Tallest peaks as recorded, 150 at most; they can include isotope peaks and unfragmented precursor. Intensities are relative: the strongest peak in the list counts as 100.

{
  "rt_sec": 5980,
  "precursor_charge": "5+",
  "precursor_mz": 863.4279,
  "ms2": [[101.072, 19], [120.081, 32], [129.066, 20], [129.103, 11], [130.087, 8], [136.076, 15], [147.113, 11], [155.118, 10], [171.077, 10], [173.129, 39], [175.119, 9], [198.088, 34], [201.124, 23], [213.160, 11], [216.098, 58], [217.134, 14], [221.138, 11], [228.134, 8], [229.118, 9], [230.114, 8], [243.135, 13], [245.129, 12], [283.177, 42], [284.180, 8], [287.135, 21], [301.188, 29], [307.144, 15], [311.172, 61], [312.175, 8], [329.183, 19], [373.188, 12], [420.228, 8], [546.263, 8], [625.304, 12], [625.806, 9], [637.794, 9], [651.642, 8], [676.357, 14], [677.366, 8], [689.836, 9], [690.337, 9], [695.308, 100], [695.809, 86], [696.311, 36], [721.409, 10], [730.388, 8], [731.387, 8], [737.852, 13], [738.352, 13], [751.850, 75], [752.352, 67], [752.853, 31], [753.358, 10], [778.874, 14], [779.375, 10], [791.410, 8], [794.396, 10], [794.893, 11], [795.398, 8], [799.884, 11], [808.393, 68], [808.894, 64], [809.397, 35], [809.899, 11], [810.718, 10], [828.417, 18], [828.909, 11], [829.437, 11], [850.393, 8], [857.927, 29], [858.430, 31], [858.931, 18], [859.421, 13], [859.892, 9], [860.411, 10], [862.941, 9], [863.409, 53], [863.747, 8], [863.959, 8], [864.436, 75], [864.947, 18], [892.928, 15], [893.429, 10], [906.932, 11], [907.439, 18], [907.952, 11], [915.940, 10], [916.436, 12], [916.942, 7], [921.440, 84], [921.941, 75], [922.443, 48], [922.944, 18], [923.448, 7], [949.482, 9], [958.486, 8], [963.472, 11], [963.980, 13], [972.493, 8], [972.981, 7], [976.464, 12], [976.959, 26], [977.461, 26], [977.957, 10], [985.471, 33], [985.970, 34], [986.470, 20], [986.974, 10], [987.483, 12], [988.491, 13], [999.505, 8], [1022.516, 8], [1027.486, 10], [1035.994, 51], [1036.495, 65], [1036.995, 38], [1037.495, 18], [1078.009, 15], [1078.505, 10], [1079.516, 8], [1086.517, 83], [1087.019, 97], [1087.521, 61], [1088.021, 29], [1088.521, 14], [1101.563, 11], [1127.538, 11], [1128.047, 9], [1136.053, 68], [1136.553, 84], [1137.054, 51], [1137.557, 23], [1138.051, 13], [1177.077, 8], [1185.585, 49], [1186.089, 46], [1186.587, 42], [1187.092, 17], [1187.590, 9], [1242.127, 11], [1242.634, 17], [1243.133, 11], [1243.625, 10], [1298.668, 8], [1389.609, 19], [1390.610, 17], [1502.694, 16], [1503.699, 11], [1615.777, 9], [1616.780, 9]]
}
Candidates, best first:
* GASIPFQFRPENEEDILVVTTQGEVEEIEQHNKELC[+57.0215]K (99%)
Molecular formula: C187H294N50O65S; Theoretical neutral mass: 4312.0958 Da; Precursor mass error: +1.7 ppm; Share of listed intensity explained: 53%; Cleavages seen: 15 of 36; Protein match: Calcium-binding and coiled-coil domain-containing protein 2 (CALCOCO2, Q13137); Protein positions: 118-154; Protein's organism: Homo sapiens; Observed mass: 4312.103 Da
Assignments:
  1087.019 y18²⁺+i
  921.440 y15²⁺
  1136.553 y19²⁺+i
  1086.517 y18²⁺
  921.941 y15²⁺+i
  1136.053 y19²⁺
  1036.495 y17²⁺+i
  311.172 b4-H2O
  1087.521 y18²⁺+2i
  216.098 b3
  1137.054 y19²⁺+2i
  1035.994 y17²⁺
  922.443 y15²⁺+2i
  173.129 int SI-CO
  1036.995 y17²⁺+2i
  985.970 y16²⁺+i
  198.088 b3-H2O
  985.471 y16²⁺
  120.081 Imm-F
  1088.021 y18²⁺+3i
  301.188 a4
  977.461 y16-NH3²⁺+i
  976.959 y16-NH3²⁺
  1137.557 y19²⁺+3i
  201.124 int SI
  287.135 int TQG
  986.470 y16²⁺+2i
  129.066 b2
  101.072 a2
  329.183 b4
  907.439 b16-H2O²⁺+i
  922.944 y15²⁺+3i
  1037.495 y17²⁺+3i
  1242.634 y21²⁺+i
  307.144 y2
  892.928 y14²⁺
  1078.009 y18-NH3²⁺
  778.874 y12²⁺
  676.357 int PFQFR
  217.134 int PF-CO
  963.980 b17-H2O²⁺+i
  243.135 int EI
  245.129 int PF
  976.464 y16-H2O²⁺
  373.188 int PFQ
  916.436 b16²⁺+i
  1242.127 y21²⁺
  129.103 y1-H2O
  906.932 b16-H2O²⁺
  147.113 y1
  213.160 int LV
  1243.133 y21²⁺+2i
  963.472 b17-H2O²⁺
  1078.505 y18-NH3²⁺+i
  779.375 y12²⁺+i
  893.429 y14²⁺+i
  1243.625 y21²⁺+3i
  986.974 y16²⁺+3i
  1027.486 y17-NH3²⁺
  915.940 b16²⁺
  977.957 y16-NH3²⁺+2i
  229.118 int DI
  677.366 int PFQFR+i
  130.087 y1-NH3
  850.393 b15-H2O²⁺
  230.114 int TQ
  312.175 b4-H2O+i
  791.410 y6
  1177.077 y20-NH3²⁺
  420.228 y3
  916.942 b16²⁺+2i

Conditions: Source species: Homo sapiens. Recorded for this sample: material: bladder tissue; method: LC-MS/MS, Q Exactive HF. Protein digestion was performed with trypsin. Acquired with HCD fragmentation.